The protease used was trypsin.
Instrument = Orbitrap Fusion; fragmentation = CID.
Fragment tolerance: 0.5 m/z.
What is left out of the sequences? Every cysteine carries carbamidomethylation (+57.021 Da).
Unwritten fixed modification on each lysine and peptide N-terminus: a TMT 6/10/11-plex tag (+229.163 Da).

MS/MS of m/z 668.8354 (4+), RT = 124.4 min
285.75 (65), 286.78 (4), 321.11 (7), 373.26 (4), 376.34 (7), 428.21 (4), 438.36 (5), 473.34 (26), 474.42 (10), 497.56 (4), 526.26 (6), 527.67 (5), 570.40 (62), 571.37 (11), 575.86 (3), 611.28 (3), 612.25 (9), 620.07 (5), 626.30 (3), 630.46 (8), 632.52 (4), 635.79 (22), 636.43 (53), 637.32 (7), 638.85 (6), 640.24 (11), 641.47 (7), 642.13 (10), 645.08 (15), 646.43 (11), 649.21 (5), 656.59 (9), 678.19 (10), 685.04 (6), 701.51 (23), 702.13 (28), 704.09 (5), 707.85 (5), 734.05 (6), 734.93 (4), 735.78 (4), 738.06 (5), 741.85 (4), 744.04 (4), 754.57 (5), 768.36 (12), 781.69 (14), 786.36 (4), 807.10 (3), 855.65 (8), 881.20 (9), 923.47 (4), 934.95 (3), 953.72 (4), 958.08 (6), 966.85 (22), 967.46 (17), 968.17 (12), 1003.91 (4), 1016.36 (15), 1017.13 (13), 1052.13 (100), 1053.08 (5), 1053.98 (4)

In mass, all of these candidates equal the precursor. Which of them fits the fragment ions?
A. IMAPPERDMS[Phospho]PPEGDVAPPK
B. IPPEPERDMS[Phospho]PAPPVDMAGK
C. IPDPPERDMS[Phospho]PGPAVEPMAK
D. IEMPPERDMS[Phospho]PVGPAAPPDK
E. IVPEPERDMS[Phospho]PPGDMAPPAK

Select A (IMAPPERDMS[Phospho]PPEGDVAPPK). Matched fragment ions of the b and y series: 18 for A, 5 for B, 3 for C, 6 for D and 10 for E.

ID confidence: high
Peaks accounted for: y1+ +K (376.34), y2+ +P (473.34), y3+ +P (570.40), y3++ (285.75), y6+ +DVA (855.65), y11++ (702.13), b9++ (635.79), b13++ (881.20), b17++ (1052.13), b15++ or y16-H3PO4++ (966.85), y16++ or b16++ (1016.36), y3+ 13C (571.37)